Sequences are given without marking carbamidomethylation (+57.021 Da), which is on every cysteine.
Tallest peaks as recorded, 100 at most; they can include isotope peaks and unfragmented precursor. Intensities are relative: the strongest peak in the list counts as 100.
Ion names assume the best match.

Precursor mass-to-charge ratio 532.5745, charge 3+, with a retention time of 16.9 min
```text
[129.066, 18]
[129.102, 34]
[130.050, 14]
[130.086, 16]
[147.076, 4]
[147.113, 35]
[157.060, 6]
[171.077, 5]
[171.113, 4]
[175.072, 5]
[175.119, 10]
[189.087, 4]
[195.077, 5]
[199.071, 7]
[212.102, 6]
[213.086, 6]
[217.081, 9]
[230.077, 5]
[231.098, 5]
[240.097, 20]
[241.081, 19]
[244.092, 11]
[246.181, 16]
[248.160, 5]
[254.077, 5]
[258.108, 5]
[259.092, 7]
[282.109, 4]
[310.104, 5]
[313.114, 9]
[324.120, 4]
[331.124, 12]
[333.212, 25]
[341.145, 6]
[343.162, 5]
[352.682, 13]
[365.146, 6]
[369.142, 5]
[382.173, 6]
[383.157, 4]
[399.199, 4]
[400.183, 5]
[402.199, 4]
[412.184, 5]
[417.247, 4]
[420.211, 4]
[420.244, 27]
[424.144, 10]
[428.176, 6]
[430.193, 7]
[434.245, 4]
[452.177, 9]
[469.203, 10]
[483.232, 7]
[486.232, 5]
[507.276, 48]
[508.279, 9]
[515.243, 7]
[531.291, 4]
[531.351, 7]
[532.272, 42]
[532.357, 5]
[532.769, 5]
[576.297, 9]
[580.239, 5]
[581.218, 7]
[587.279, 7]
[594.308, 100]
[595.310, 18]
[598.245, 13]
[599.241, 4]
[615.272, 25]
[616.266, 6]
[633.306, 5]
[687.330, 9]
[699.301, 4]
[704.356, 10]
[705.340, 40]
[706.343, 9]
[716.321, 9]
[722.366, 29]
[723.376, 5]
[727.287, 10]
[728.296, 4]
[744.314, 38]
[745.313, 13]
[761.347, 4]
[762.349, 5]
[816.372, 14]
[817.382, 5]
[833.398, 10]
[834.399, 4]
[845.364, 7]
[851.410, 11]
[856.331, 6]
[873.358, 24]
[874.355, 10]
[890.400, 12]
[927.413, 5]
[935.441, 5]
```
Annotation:
* 147.11 = y1+
* 246.18 = y2+
* 333.21 = y3+
* 420.24 = y4+
* 507.28 = y5+
* 594.31 = y6+
* 722.37 = y7+
* 851.41 = y8+
* 157.06 = b1+
* 400.18 = b3+
* 129.10 = y1-H2O+
* 130.09 = y1-NH3+
* 576.30 = y6-H2O+
* 704.36 = y7-H2O+
* 705.34 = y7-NH3+
* 352.68 = y7-H2O++
* 833.40 = y8-H2O+
* 254.08 = b2-H2O+
* 382.17 = b3-H2O+
* 383.16 = b3-NH3+
* 469.20 = b4-H2O+
* 598.25 = b5-H2O+
* 727.29 = b6-H2O+
* 856.33 = b7-H2O+
* 129.07 = a1+
* 244.09 = a2+
* 147.08 = internal SS-CO
* 175.07 = internal SS
* 189.09 = internal SE-CO
* 199.07 = internal SE-H2O
* 217.08 = internal SE
* 231.10 = internal EE-CO
* 240.10 = internal EQ-H2O
* 241.08 = internal EE-H2O
* 258.11 = internal EQ
* 259.09 = internal EE
* 508.28 = y5+ isotope
* 595.31 = y6+ isotope
* 706.34 = y7-NH3+ isotope
* 728.30 = b6-H2O+ isotope
* 834.40 = y8-H2O+ isotope
Best match: [+42.0106]-NDKSEEEQSSSSVK (99%)
PTMs: acetylation on the N-terminus | Theoretical neutral mass: 1594.6958 Da | Bonds covered: 10 of 13 | Protein: Heterogeneous nuclear ribonucleoproteins C1/C2 (HNRNPC, P07910) | Protein positions: 230-243 | Precursor neutral mass: 1594.702 Da | Stretches of unproven order: D2-K3, S4-E6

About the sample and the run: The sample under study is from Homo sapiens. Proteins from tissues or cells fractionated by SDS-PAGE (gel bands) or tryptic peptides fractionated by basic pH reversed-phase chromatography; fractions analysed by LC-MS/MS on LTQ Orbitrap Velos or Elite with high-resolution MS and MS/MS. Sample details: clinical group: histologically normal; time: adult; material: CD8+ T cells; extract: SDS-PAGE gel protein fractionation; method: gel fractionation, LTQ Orbitrap Elite; fraction: 17. Protein digestion was performed with trypsin. Fragmentation by HCD.